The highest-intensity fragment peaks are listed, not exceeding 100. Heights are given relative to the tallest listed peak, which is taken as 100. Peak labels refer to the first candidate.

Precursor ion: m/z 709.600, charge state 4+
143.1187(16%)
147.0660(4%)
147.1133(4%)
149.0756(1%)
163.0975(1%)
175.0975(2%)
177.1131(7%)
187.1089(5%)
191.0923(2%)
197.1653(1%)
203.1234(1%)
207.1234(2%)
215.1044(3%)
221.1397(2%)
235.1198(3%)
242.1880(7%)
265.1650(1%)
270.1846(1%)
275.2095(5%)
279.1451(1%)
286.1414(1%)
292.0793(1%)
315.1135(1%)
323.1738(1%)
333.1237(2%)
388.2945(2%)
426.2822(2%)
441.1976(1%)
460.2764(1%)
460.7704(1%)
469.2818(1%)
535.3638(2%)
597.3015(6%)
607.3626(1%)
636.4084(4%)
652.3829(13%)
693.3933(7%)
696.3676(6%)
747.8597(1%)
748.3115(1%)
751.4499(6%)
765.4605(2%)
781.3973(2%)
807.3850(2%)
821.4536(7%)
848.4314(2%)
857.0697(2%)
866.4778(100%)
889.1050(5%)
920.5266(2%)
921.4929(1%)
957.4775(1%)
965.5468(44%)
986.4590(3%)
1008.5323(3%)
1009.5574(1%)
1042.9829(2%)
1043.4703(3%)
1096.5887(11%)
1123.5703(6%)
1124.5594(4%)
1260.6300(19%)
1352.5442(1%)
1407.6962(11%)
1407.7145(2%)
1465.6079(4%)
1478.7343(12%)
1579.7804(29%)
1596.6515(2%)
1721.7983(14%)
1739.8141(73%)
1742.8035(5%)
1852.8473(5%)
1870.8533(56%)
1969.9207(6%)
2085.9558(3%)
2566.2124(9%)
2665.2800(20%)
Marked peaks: 147.1133 is y(1) +K | 275.2095 is y(2) +K | 388.2945 is y(3) +L | 535.3638 is y(4) +F | 636.4084 is y(5) +T | 765.4605 is y(6) +E | 1008.5323 is y(8) +NE | 1123.5703 is y(9) +D | 1260.6300 is y(10) +H | 1407.6962 is y(11) +F | 1478.7343 is y(12) +A | 1579.7804 is y(13) +T | 1739.8141 is y(14) +C[+57.0215] | 1870.8533 is y(15) +M | 1969.9207 is y(16) +V | 1042.9829 is y(17)++ +D | 2566.2124 is y(21) | 2665.2800 is y(22) +V | 889.1050 is y(22)+++ | 270.1846 is b(2) +[+57.0215]-LV | 426.2822 is b(3) +R | 652.3829 is b(5) +PE | 751.4499 is b(6) +V | 866.4778 is b(7) +D | 965.5468 is b(8) +V | 1096.5887 is b(9) +M | 781.3973 is y(13)-H2O++ | 1721.7983 is y(14)-H2O | 1852.8473 is y(15)-H2O | 143.1187 is a(1) | 242.1880 is a(2) | 187.1089 is VD-CO internal | 215.1044 is VD internal | 292.0793 is MC[+57.0215] internal | 315.1135 is C[+57.0215]TA-H2O internal | 333.1237 is C[+57.0215]TA internal | 441.1976 is PEVD internal
Best match: [+57.0215]-LVRPEVDVMC[+57.0215]TAFHDNEETFLKK [85%] / none of these [15%]
Modified residues: carbamidomethylation on the N-terminus and carbamidomethylation on C10 | Elemental formula: C124H195N33O39S2 | Cleavages seen: 20 of 22 | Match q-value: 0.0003 | Taxon: Homo sapiens | Observed mass: 2834.371 Da

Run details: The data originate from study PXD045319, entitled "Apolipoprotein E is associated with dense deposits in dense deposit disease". Sample from Homo sapiens. Sample conditions: material: laser-microdissected glomeruli (FFPE kidney biopsy); clinical group: C3 glomerulonephritis. Digestion of the proteins employed trypsin.